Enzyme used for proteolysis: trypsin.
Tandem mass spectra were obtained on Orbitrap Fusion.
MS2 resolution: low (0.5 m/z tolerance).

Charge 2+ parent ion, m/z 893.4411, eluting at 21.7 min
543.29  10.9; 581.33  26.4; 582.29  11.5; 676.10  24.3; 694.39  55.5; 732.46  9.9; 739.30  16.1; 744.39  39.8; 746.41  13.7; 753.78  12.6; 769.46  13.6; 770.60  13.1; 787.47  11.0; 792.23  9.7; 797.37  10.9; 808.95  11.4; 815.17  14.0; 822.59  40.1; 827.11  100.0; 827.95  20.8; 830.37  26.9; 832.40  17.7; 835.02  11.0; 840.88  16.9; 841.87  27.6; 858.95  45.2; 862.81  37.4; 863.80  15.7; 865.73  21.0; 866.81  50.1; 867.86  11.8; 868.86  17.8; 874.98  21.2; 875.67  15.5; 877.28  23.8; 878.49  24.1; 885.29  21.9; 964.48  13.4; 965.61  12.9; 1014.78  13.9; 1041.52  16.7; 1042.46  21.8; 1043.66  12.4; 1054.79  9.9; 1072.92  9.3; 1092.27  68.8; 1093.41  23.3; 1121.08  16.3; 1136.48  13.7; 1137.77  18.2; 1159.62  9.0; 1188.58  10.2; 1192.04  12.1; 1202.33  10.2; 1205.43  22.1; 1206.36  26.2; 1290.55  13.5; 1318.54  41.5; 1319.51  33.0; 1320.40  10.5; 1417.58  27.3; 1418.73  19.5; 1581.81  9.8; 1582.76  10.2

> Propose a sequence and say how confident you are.
GTPIVLIQGYFDNYAD
Estimated confidence: 99%
Other contenders: n/a

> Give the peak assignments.
| m/z | ion |
|---|---|
| 581.33 | b6 |
| 582.29 | b6+i |
| 694.39 | b7 |
| 744.39 | y6 |
| 822.59 | b8 |
| 1042.46 | b10 |
| 1092.27 | y9 |
| 1093.41 | y9+i |
| 1205.43 | y10 |
| 1318.54 | y11 |
| 1319.51 | y11+i |
| 1417.58 | y12 |
| 1581.81 | b14 |
| 1582.76 | b14+i |

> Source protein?
Coenzyme F420-0:L-glutamate ligase (PTZ04_19475, A0ABT5UTZ3), residues 382 to 397; number of other genes with the same peptide: 2.

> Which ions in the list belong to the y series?
y6, y9, y10, y11 and y12.

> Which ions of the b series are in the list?
b6, b7, b8, b10 and b14.